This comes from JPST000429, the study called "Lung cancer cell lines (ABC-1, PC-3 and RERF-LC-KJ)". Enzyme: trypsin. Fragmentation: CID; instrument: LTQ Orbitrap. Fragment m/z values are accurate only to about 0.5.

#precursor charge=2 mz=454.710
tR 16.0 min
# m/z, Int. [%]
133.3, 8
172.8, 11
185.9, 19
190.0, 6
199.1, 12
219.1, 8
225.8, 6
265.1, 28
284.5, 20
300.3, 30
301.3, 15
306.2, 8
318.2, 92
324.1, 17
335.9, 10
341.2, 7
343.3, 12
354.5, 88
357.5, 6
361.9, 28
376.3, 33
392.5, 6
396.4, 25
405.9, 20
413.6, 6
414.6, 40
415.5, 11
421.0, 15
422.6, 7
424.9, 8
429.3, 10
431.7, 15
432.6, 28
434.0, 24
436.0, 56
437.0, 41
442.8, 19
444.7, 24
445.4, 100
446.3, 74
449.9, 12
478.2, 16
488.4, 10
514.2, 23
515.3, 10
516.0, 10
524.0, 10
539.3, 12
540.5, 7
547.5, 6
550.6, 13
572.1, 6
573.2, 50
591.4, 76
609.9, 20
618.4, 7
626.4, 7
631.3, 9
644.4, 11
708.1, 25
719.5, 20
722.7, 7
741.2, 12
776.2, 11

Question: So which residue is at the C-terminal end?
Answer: N, that is, asparagine.

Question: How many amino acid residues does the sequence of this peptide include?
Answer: It has 8 residues.

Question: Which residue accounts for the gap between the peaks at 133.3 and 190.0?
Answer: Observed 56.7, residue mass 57.0, matched to glycine (G).

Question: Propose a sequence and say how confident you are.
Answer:
1) YTPTQQGN [high, 99%]

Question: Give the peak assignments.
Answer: {"133.3": "y1", "190.0": "y2", "265.1": "b2", "318.2": "y3", "429.3": "y4-NH3", "591.4": "b5", "626.4": "y6-H2O", "644.4": "y6", "719.5": "b6", "776.2": "b7"}

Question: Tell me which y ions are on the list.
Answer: y1, y2, y3 and y6.

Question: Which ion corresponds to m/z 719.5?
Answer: You are looking at b6 at m/z 719.5, which corresponds to the first 6 residues (YTPTQQ), charge 1+.

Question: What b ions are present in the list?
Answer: b2, b5, b6 and b7.